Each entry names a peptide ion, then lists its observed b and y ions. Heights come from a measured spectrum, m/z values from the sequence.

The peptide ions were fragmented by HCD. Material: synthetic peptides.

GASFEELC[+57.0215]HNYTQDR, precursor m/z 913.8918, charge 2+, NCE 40
peak_mz:129.066 | rel:31 | assignment:b2 / peak_mz:175.119 | rel:100 | assignment:y1 / peak_mz:216.098 | rel:47 | assignment:b3 / peak_mz:290.146 | rel:15 | assignment:y2 / peak_mz:363.166 | rel:2 | assignment:b4 / peak_mz:418.204 | rel:16 | assignment:y3
peak_mz:467.212 | rel:13 | assignment:y7++ / peak_mz:492.209 | rel:6 | assignment:b5 / peak_mz:516.216 | rel:2 | assignment:b9++ / peak_mz:519.252 | rel:39 | assignment:y4 / peak_mz:547.228 | rel:10 | assignment:y8++ / peak_mz:621.251 | rel:2 | assignment:b6
peak_mz:668.291 | rel:2 | assignment:y10++ / peak_mz:682.315 | rel:43 | assignment:y5 / peak_mz:796.358 | rel:62 | assignment:y6 / peak_mz:933.417 | rel:55 | assignment:y7 / peak_mz:1031.425 | rel:2 | assignment:b9 / peak_mz:1093.448 | rel:57 | assignment:y8
peak_mz:1206.532 | rel:30 | assignment:y9 / peak_mz:1335.575 | rel:19 | assignment:y10 / peak_mz:1464.617 | rel:12 | assignment:y11

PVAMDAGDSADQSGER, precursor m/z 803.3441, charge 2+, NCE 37
peak_mz:175.119 | rel:100 | assignment:y1 / peak_mz:197.128 | rel:64 | assignment:b2 / peak_mz:268.166 | rel:58 | assignment:b3 / peak_mz:448.215 | rel:5 | assignment:y4 / peak_mz:514.233 | rel:17 | assignment:b5 / peak_mz:576.274 | rel:45 | assignment:y5
peak_mz:691.301 | rel:13 | assignment:y6 / peak_mz:762.338 | rel:5 | assignment:y7 / peak_mz:849.370 | rel:48 | assignment:y8 / peak_mz:964.397 | rel:8 | assignment:y9 / peak_mz:1021.418 | rel:22 | assignment:y10 / peak_mz:1092.455 | rel:28 | assignment:y11
peak_mz:1207.482 | rel:17 | assignment:y12 / peak_mz:1338.523 | rel:11 | assignment:y13 / peak_mz:1409.560 | rel:20 | assignment:y14

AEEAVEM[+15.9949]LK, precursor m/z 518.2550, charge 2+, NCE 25
peak_mz:147.113 | rel:6 | assignment:y1 / peak_mz:201.087 | rel:100 | assignment:b2 / peak_mz:260.197 | rel:4 | assignment:y2 / peak_mz:318.175 | rel:5 | assignment:y5++ / peak_mz:330.130 | rel:25 | assignment:b3 / peak_mz:353.694 | rel:2 | assignment:y6++
peak_mz:401.167 | rel:16 | assignment:b4 / peak_mz:407.232 | rel:11 | assignment:y3 / peak_mz:418.215 | rel:7 | assignment:y7++ / peak_mz:482.736 | rel:4 | assignment:y8++ / peak_mz:500.235 | rel:8 | assignment:b5 / peak_mz:536.275 | rel:47 | assignment:y4
peak_mz:629.278 | rel:1 | assignment:b6 / peak_mz:635.343 | rel:41 | assignment:y5 / peak_mz:706.380 | rel:55 | assignment:y6 / peak_mz:776.313 | rel:1 | assignment:b7 / peak_mz:835.423 | rel:95 | assignment:y7 / peak_mz:889.397 | rel:2 | assignment:b8
peak_mz:964.466 | rel:2 | assignment:y8

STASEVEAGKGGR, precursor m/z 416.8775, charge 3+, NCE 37
peak_mz:175.119 | rel:13 | assignment:y1 / peak_mz:189.087 | rel:38 | assignment:b2 / peak_mz:209.132 | rel:2 | assignment:y4++ / peak_mz:232.140 | rel:4 | assignment:y2 / peak_mz:237.643 | rel:7 | assignment:y5++ / peak_mz:260.124 | rel:2 | assignment:b3
peak_mz:273.161 | rel:12 | assignment:y6++ / peak_mz:289.162 | rel:29 | assignment:y3 / peak_mz:337.683 | rel:10 | assignment:y7++ / peak_mz:387.217 | rel:16 | assignment:y8++ / peak_mz:417.257 | rel:11 | assignment:y4 / peak_mz:451.738 | rel:6 | assignment:y9++
peak_mz:474.278 | rel:50 | assignment:y5 / peak_mz:495.254 | rel:15 | assignment:y10++ / peak_mz:530.773 | rel:2 | assignment:y11++ / peak_mz:545.315 | rel:86 | assignment:y6 / peak_mz:674.358 | rel:100 | assignment:y7 / peak_mz:773.426 | rel:39 | assignment:y8
peak_mz:902.469 | rel:11 | assignment:y9 / peak_mz:989.501 | rel:6 | assignment:y10

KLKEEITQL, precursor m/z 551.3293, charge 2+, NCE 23
peak_mz:132.102 | rel:7 | assignment:y1 / peak_mz:242.186 | rel:7 | assignment:b2 / peak_mz:260.160 | rel:27 | assignment:y2 / peak_mz:361.208 | rel:22 | assignment:y3 / peak_mz:370.281 | rel:6 | assignment:b3 / peak_mz:371.229 | rel:1 | assignment:b6++
peak_mz:421.753 | rel:7 | assignment:b7++ / peak_mz:474.292 | rel:3 | assignment:y4 / peak_mz:485.782 | rel:100 | assignment:b8++ / peak_mz:499.324 | rel:4 | assignment:b4 / peak_mz:603.335 | rel:3 | assignment:y5 / peak_mz:628.366 | rel:8 | assignment:b5
peak_mz:732.377 | rel:2 | assignment:y6 / peak_mz:741.451 | rel:35 | assignment:b6 / peak_mz:842.498 | rel:40 | assignment:b7 / peak_mz:860.472 | rel:10 | assignment:y7 / peak_mz:970.557 | rel:11 | assignment:b8 / peak_mz:973.556 | rel:13 | assignment:y8